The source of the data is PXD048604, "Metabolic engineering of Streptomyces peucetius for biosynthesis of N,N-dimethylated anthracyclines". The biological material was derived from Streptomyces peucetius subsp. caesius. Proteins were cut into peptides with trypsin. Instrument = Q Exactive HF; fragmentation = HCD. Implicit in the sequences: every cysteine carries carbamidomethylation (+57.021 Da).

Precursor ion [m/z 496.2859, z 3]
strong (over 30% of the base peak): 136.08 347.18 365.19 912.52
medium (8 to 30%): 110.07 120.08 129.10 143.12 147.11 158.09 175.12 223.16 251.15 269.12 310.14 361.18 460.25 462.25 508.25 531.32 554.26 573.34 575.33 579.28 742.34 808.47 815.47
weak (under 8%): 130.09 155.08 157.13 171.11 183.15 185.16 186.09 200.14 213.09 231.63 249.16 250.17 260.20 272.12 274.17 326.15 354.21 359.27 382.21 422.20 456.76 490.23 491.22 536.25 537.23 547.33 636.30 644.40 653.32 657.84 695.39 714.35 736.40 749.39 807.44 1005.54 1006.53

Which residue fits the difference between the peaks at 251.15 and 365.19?
Delta = 114.04; match: asparagine (N) (residue mass 114.04).

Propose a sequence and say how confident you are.
HLNPLPGNLGDVLK - 0.99

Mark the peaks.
{"110.07": "imm H", "129.10": "y1-H2O", "130.09": "y1-NH3", "143.12": "int(LG-CO)", "147.11": "y1", "155.08": "int(PG)", "171.11": "int(LG)", "223.16": "a2", "231.63": "b4 2+", "251.15": "b2", "260.20": "y2", "269.12": "int(PGN)", "272.12": "int(GDV)", "347.18": "b3-H2O", "359.27": "y3", "365.19": "b3", "382.21": "int(LPGN)", "456.76": "y9 2+", "462.25": "b4", "531.32": "y5", "547.33": "a5", "554.26": "int(PGNLGD)", "575.33": "b5", "644.40": "y6", "815.47": "y8", "912.52": "y9"}

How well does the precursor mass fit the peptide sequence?
The error is +3.7 ppm relative to the theoretical m/z of 496.2841.

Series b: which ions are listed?
b2, b3, b4 and b5.